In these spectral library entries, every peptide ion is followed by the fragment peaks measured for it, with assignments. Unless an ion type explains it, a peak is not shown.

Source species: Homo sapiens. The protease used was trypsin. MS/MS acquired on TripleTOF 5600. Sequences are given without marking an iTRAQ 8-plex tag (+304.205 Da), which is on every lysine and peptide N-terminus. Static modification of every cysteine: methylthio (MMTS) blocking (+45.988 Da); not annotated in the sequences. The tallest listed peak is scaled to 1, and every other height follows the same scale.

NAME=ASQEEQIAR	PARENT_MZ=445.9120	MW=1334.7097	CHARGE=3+
mz,RelativeIntensity,ion
175.118,0.627,y1
229.129,0.218,y2-17
348.251,0.164,a1
359.242,0.329,y3
376.251,1.000,b1
616.343,0.405,y5
745.387,0.138,y6
856.426,0.136,y7-17
Estimated probability: 0.99

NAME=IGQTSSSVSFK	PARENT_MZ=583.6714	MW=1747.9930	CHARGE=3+
mz,RelativeIntensity,ion
305.213,0.175,cleaved tag
418.294,0.428,b1
451.315,1.000,y1
475.319,0.146,b2
598.382,0.273,y2
603.371,0.235,b3
685.416,0.758,y3
704.431,0.106,b4
773.439,0.131,b5-18
791.461,0.073,b5
947.507,0.183,b7-18
948.478,0.052,b7-17
965.530,0.078,b7
Estimated probability: 0.99

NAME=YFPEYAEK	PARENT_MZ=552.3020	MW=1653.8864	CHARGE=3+
mz,RelativeIntensity,ion
102.056,0.058,imm. E
136.076,1.000,imm. Y
173.093,0.038,int. AE-28
199.107,0.083,int. PE-28
201.085,0.063,int. AE
227.104,0.238,int. PE
305.210,0.206,cleaved tag
390.165,0.047,int. PEY
440.287,0.086,a1
451.317,0.708,y1
468.275,0.634,b1
562.341,0.122,y2-18
580.358,0.261,y2
587.348,0.156,a2
615.351,0.585,b2
651.394,0.182,y3
841.430,0.394,b4
1004.516,0.038,b5
Estimated probability: 0.99

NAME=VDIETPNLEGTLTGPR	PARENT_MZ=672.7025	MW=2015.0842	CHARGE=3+
mz,RelativeIntensity,ion
175.120,0.044,y1
184.108,0.043,int. PN-28
212.104,0.338,int. PN
243.135,0.044,int. IE
272.172,0.044,y2
312.172,0.105,y3-17
329.196,0.109,y3
376.284,0.046,a1
404.275,0.311,b1
413.216,0.054,y4-17
430.239,0.165,y4
519.300,1.000,b2
543.335,0.126,y5
604.402,0.044,a3
632.394,0.387,b3
683.390,0.059,y7-18
684.375,0.038,y7-17
701.393,0.919,y7
761.430,0.390,b4
812.417,0.053,y8-18
830.438,0.542,y8
834.487,0.037,a5
844.465,0.141,b5-18
862.489,0.283,b5
943.529,0.135,y9
1057.560,0.136,y10
1073.580,0.121,b7
1154.625,0.137,y11
Estimated probability: 0.99

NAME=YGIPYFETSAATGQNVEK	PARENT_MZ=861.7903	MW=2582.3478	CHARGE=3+
mz,RelativeIntensity,ion
451.317,0.265,y1
468.274,0.207,b1
525.301,0.230,b2
537.232,0.151,int. PYFE
580.359,0.266,y2
610.393,0.133,a3
638.381,1.000,b3
679.422,0.114,y3
735.434,0.063,b4
898.487,0.232,b5
904.502,0.056,y5-17
1079.605,0.113,y7
1150.615,0.056,y8
1174.608,0.095,b7
1504.789,0.075,b11
Estimated probability: 0.99